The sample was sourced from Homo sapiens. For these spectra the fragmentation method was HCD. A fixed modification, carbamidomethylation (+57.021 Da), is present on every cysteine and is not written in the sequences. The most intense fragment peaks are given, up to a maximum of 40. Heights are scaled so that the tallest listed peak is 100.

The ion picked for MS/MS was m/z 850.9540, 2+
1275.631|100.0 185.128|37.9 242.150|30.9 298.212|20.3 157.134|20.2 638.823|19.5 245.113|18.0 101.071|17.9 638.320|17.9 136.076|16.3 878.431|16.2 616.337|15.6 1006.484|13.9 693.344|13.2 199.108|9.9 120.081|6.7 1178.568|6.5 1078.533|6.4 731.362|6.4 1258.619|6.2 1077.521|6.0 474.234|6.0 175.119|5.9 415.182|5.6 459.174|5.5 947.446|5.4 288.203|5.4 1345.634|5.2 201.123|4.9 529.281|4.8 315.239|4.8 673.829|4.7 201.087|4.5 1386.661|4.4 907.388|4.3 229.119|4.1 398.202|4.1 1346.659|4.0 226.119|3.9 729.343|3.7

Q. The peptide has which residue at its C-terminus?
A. Arginine [R].

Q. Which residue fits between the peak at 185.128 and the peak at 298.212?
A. A gap of 113.084 fits leucine or isoleucine (L/I), residue mass 113.084.

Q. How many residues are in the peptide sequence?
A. Its length is 15 residues.

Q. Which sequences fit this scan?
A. ALLQPTAQFDAQELR
Assignment confidence: secure, 99%
Close rivals: none found

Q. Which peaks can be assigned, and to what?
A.
| m/z | ion |
|---|---|
| 175.119 | y1 |
| 288.203 | y2 |
| 616.337 | y5 |
| 731.362 | y6 |
| 878.431 | y7 |
| 1006.484 | y8 |
| 1077.521 | y9 |
| 1178.568 | y10 |
| 1275.631 | y11 |
| 638.320 | y11++ |
| 185.128 | b2 |
| 298.212 | b3 |
| 1258.619 | y11-NH3 |
| 1386.661 | y12-NH3 |
| 693.344 | y12-H2O++ |
| 157.134 | a2 |
| 199.108 | internal-PT |
| 226.119 | internal-QP |
| 242.150 | internal-LQ |
| 398.202 | internal-QPTA |
| 101.071 | immonium Q |
| 120.081 | immonium F |
| 638.823 | y11++ iso1 |
| 1078.533 | y9 iso1 |

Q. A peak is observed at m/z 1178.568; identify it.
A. Ion y10 is the peak at m/z 1178.568: the last 10 residues (TAQFDAQELR), charge 1+.

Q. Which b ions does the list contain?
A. b2 and b3.

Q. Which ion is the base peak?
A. You are looking at y11 at m/z 1275.631, which corresponds to the last 11 residues (PTAQFDAQELR), charge 1+.